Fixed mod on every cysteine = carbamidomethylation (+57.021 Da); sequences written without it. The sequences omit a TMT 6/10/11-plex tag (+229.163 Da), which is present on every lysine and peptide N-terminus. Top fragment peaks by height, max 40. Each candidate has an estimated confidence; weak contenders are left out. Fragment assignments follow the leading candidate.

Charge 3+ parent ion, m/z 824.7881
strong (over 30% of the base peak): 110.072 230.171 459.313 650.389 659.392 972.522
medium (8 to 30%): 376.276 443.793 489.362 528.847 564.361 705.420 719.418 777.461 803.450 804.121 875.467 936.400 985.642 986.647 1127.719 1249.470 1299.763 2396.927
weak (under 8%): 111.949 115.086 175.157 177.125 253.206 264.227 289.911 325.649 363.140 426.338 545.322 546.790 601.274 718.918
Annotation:
- 376.276: y1
- 443.793: b4++
- 985.642: b5
- 528.847: b6++
- 1127.719: b7
- 564.361: b7++
- 1299.763: b9
- 650.389: b9++
- 718.918: b10++
- 875.467: b13++
- 459.313: y2-CH4SO
- 659.392: y4-CH4SO
- 972.522: y7-CH4SO
- 803.450: precursor-CH4SO+++
- 110.072: imm H
- 230.171: cleaved tag
- 719.418: b10++ 13C
- 986.647: b5 13C
Peptide candidates:
1) VKAEVAAGDHPTDAEM[Oxidation]K	confident, 99%
PTMs: oxidation on M16 | Chemical formula: C98[13C]12H181N24[15N]3O34S | Calculated monoisotopic mass: 2471.3299 Da | Error: +5.1 ppm | Share of listed intensity explained: 74% | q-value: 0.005

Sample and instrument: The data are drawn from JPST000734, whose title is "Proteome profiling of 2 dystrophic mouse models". The sample material stems from Mus musculus. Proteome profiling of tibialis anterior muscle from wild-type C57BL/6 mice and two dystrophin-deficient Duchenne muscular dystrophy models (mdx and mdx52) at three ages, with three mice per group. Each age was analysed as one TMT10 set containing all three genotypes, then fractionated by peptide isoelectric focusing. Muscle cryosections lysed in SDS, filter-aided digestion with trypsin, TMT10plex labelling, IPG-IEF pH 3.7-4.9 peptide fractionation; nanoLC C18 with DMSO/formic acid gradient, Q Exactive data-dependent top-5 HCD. Sample details: strain: C57BL/6 background; material: tibialis anterior muscle; health: mixed: healthy and Duchenne muscular dystrophy models; time: 80 weeks of age; multiplexed genotypes: wild type, mdx, mdx52 (3 mice each); fraction: IEF fraction 66. Proteins were subjected to digestion with trypsin. Note that the data were acquired on Q Exactive with HCD fragmentation.